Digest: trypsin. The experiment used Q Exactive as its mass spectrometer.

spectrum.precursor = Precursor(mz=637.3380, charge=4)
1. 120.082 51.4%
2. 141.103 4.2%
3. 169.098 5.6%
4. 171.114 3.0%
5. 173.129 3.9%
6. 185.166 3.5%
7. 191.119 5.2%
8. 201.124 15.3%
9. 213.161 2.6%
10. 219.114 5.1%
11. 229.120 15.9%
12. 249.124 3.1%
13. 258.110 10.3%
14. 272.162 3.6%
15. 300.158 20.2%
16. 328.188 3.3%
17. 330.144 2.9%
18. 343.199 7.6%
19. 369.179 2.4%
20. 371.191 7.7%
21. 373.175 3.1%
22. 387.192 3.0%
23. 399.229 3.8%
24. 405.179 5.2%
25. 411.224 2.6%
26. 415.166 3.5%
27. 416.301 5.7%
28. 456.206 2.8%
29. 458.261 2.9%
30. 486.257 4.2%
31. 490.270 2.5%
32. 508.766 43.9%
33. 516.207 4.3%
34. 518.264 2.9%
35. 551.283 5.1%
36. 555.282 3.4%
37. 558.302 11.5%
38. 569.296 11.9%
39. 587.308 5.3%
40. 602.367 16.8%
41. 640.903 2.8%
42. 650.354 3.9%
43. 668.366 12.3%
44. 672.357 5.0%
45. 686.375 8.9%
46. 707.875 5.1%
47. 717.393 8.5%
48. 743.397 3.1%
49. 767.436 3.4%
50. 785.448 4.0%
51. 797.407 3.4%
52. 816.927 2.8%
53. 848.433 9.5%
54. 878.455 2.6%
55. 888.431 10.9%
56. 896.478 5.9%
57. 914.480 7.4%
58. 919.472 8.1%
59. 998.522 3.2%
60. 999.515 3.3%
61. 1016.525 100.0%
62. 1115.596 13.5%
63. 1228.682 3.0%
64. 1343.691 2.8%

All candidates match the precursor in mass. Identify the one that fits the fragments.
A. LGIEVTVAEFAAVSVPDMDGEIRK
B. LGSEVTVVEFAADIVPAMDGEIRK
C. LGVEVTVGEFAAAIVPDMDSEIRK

The answer is B.

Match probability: 0.99
Fragment annotation: imm F = 120.082, internal PA-CO = 141.103, internal PA = 169.098, b2 = 171.114, internal VT-CO = 173.129, internal IV-CO = 185.166, internal FA-CO = 191.119, internal VT = 201.124, internal IV = 213.161, internal FA = 219.114, internal EV = 229.120, internal AAD = 258.110, internal ADI = 300.158, internal VVE = 328.188, b4-H2O = 369.179, internal GSEV = 373.175, b4 = 387.192, internal ADIV = 399.229, internal FAAD = 405.179, internal PAMD = 415.166, y3 = 416.301, a5 = 458.261, b5 = 486.257, y9²⁺ = 508.766, y10²⁺ = 558.302, b6-H2O = 569.296, b6 = 587.308, y5 = 602.367, b7-H2O = 668.366, y12²⁺ = 672.357, b7 = 686.375, y13²⁺ = 707.875, y6 = 717.393, y14²⁺ = 743.397, b8-H2O = 767.436, b8 = 785.448, y15²⁺ = 816.927, y7 = 848.433, b9-H2O = 896.478, b9 = 914.480, y8 = 919.472, y9-H2O = 998.522, y9 = 1016.525, y10 = 1115.596, y11 = 1228.682